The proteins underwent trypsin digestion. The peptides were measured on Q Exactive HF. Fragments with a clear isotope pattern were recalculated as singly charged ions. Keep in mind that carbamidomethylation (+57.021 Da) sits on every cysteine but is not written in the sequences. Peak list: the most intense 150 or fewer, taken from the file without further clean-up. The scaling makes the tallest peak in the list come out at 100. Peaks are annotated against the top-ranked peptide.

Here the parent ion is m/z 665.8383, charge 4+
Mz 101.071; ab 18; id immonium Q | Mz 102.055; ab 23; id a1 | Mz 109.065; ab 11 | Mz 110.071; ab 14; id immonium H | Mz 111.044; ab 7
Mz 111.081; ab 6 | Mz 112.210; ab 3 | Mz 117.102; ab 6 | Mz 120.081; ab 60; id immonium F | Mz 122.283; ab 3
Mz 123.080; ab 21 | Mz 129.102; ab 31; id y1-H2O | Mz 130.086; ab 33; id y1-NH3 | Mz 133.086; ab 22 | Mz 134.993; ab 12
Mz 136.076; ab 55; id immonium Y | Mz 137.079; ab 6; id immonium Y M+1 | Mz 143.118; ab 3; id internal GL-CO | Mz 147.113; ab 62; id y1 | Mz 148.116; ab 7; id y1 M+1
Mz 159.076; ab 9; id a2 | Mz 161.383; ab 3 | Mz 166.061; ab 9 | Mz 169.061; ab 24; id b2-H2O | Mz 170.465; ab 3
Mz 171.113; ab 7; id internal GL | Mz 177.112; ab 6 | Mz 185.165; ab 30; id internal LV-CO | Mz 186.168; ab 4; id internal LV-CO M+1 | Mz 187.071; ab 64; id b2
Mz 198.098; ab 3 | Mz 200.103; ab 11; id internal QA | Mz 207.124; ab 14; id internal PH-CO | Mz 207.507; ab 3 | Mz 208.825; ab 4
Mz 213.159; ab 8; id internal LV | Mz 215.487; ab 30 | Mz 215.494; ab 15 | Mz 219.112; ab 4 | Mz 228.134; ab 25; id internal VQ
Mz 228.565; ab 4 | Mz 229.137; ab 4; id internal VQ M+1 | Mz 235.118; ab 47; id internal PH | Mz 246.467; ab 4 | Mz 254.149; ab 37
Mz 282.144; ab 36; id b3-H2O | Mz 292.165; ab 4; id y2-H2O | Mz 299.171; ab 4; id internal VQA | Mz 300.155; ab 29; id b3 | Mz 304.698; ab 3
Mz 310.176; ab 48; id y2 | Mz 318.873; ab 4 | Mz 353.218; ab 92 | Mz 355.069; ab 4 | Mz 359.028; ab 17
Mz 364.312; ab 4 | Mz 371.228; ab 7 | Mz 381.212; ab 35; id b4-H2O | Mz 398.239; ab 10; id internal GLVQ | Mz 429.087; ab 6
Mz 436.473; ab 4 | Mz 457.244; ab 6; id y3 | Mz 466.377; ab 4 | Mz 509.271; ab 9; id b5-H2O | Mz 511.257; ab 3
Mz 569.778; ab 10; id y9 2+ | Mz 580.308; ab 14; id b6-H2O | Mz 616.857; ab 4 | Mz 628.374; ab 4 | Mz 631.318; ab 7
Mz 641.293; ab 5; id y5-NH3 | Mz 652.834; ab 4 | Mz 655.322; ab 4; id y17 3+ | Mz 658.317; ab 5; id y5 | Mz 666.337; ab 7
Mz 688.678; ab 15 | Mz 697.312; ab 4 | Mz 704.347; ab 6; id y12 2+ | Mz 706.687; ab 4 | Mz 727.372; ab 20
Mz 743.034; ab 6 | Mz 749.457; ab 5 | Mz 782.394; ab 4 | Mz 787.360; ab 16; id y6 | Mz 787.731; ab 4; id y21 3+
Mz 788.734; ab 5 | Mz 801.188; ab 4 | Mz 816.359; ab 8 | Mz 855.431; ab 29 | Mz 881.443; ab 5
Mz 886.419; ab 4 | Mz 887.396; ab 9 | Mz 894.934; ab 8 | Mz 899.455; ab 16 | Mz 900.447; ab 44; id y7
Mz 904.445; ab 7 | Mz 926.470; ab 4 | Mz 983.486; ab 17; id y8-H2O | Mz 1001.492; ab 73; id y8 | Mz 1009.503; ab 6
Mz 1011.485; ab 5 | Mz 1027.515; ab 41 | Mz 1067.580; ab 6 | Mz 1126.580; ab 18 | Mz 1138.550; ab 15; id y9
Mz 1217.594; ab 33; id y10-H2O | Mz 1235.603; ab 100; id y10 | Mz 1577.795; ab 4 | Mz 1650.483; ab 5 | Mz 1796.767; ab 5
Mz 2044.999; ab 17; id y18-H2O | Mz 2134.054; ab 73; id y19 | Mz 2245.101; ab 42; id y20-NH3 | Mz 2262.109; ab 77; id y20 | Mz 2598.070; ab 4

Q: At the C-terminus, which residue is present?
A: Lysine [K].

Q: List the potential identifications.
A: EGLVQAVIRGDDATPHTIENSFYK (99%)

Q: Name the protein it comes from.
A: Slr1406 protein (slr1406, P73592), residues 68 to 91.

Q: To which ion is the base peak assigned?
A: m/z 1235.603 = y10; the last 10 residues (PHTIENSFYK), charge 1+.